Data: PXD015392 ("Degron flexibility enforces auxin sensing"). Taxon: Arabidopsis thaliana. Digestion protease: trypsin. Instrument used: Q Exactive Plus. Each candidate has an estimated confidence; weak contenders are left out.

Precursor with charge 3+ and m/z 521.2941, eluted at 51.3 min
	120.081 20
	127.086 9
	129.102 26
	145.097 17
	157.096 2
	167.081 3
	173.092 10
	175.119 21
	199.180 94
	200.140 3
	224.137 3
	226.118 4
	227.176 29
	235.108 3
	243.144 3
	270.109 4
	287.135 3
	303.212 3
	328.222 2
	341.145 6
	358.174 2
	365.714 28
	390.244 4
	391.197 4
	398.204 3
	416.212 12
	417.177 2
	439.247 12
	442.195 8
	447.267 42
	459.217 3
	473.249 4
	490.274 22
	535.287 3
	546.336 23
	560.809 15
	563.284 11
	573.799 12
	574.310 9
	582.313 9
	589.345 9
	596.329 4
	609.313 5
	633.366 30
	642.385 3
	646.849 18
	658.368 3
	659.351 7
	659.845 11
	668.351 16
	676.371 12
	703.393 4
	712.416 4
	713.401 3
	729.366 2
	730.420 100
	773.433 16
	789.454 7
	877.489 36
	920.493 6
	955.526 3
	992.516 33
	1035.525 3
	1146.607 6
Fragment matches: 175.119 -> y1 +R; 303.212 -> y2 +K; 390.244 -> y3 +S; 447.267 -> y4 +G; 224.137 -> y4++; 546.336 -> y5 +V; 633.366 -> y6 +S; 730.420 -> y7 +P; 365.714 -> y7++; 877.489 -> y8 +F; 439.247 -> y8++; 992.516 -> y9 +D; 560.809 -> y10++ +K; 596.329 -> y11++ +A; 646.849 -> y12++ +T; 703.393 -> y13++ +L; 157.096 -> b1 +(+43.01)-I; 712.416 -> y7-H2O; 129.102 -> a1; 145.097 -> TA-CO internal; 173.092 -> TA internal; 200.140 -> AK internal; 391.197 -> KDF internal; 416.212 -> TAKD internal; 120.081 -> imm F
Rank 1: (+43.01)-ILTAKDFPSVGSKR
Assignment confidence: 0.85
Alternatives: none in contention
Intensity explained: 56% | Cleavages seen: 13 of 13 | Measured neutral mass: 1560.860 Da